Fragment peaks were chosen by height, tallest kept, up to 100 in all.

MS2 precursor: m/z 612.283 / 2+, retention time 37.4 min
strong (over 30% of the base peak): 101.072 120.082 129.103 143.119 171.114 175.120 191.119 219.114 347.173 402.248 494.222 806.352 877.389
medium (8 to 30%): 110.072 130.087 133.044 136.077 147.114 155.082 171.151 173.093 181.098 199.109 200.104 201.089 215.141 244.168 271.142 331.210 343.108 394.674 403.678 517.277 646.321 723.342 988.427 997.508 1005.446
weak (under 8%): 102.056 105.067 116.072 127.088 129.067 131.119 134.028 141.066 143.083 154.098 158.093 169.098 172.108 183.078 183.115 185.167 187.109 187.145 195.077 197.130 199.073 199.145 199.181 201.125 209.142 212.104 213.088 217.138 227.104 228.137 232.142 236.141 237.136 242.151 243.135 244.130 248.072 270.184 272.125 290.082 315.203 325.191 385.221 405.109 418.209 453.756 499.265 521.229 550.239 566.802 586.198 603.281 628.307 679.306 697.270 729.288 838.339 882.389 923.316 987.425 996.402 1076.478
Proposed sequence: FAQAC[+57.0215]Q[+0.9840]DAGVR (99%)
Modified residues: carbamidomethylation on C5 and deamidation on Q6
Molecular formula: C50H78N16O18S
Backbone bonds with an ion: 9 of 10
Precursor neutral mass: 1222.551 Da
Residues the ladder does not order: G9-V10
Marked peaks: {"175.12": "y1", "331.21": "y3", "402.25": "y4", "517.28": "y5", "646.32": "y6", "806.35": "y7", "403.68": "y7++", "877.39": "y8", "1005.45": "y9", "1076.48": "y10", "219.11": "b2", "347.17": "b3", "418.21": "b4", "158.09": "y1-NH3", "385.22": "y4-NH3", "499.27": "y5-H2O", "628.31": "y6-H2O", "394.67": "y7-H2O++", "988.43": "y9-NH3", "494.22": "y9-H2O++", "191.12": "a2", "603.28": "precursor-H2O++", "129.07": "internal AG", "172.11": "internal AQ-CO", "200.10": "internal AQ", "228.14": "internal AGV", "271.14": "internal AQA", "290.08": "internal C[+57.0215]Q[+0.9840]", "405.11": "internal C[+57.0215]Q[+0.9840]D", "101.07": "Q immonium", "120.08": "F immonium", "133.04": "C(cam) immonium"}

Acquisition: Sample source (organism): Homo sapiens. MS2 fragmentation method: HCD.